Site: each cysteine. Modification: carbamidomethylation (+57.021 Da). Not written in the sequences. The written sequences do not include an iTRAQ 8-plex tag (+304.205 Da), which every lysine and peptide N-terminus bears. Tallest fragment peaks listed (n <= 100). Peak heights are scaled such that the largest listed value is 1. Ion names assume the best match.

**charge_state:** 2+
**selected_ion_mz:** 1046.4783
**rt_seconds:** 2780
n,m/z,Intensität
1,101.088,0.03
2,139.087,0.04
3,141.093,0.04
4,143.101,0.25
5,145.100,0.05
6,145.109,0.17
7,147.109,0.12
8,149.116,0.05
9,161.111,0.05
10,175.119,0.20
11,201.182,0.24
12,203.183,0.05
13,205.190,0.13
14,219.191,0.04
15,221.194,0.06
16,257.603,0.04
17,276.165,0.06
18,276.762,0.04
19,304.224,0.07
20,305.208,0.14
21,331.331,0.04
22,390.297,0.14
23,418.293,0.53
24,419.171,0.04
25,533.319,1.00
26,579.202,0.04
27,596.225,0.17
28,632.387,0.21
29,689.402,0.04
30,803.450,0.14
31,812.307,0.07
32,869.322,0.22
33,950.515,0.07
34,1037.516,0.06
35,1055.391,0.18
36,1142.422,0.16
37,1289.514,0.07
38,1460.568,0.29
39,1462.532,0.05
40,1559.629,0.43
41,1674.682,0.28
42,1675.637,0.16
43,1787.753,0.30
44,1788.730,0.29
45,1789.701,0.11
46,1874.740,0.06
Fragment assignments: 533.319: b2 | 418.293: b1 | 1559.629: y13 | 1460.568: y12 | 1674.682: y14 | 869.322: y7 | 632.387: b3 | 175.119: y1 | 1055.391: y8 | 596.225: y4 | 1142.422: y9 | 803.450: b5 | 390.297: a1 | 1289.514: y10 | 950.515: b6 | 812.307: y6 | 276.165: y2 | 689.402: b4 | 579.202: y4-NH3 | 419.171: y3-NH3
Candidate: LDVGNFSWGSECCTR
Estimated confidence: high
Close rivals: none close
PTMs: only the fixed ones
Formula: C81[13C]7H134N25[15N]O29S2
Calculated mass: 2090.9457 Da
Backbone bonds with an ion: 12 of 14
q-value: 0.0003
Neutral mass: 2090.942 Da
Order not fixed by the main ion series: S10-E11

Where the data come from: Protease for the digest: trypsin. The measurements were made on Q Exactive.